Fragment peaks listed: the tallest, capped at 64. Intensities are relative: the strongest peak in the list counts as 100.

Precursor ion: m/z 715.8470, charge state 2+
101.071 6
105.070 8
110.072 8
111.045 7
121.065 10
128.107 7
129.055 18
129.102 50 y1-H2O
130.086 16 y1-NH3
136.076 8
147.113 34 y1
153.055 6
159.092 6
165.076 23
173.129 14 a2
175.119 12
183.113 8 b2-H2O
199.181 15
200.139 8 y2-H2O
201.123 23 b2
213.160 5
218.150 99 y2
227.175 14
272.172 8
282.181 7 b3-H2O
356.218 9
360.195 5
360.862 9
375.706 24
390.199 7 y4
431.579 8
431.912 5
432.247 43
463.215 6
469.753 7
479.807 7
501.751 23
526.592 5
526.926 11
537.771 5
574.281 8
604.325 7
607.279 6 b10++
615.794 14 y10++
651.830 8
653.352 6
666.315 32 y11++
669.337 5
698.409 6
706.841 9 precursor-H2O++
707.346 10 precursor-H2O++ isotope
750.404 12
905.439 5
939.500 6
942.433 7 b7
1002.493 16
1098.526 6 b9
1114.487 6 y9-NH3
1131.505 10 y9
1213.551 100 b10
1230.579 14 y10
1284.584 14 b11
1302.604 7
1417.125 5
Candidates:
1. VTVC[+125.0477]EREVGDAK (prob. 0.90)
Modifications: N-ethylmaleimide on C4
Theoretical neutral mass: 1429.6871 Da
Precursor mass error: -5.4 ppm
Matched intensity: 54%
Backbone bonds with an ion: 8 of 11
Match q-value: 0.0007
Precursor neutral mass: 1429.679 Da

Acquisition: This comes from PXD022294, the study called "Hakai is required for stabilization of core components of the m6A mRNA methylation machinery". organism=Drosophila melanogaster. Proteins were cut into peptides with trypsin. Peptides were fragmented with HCD and the spectra were recorded on Q Exactive Plus.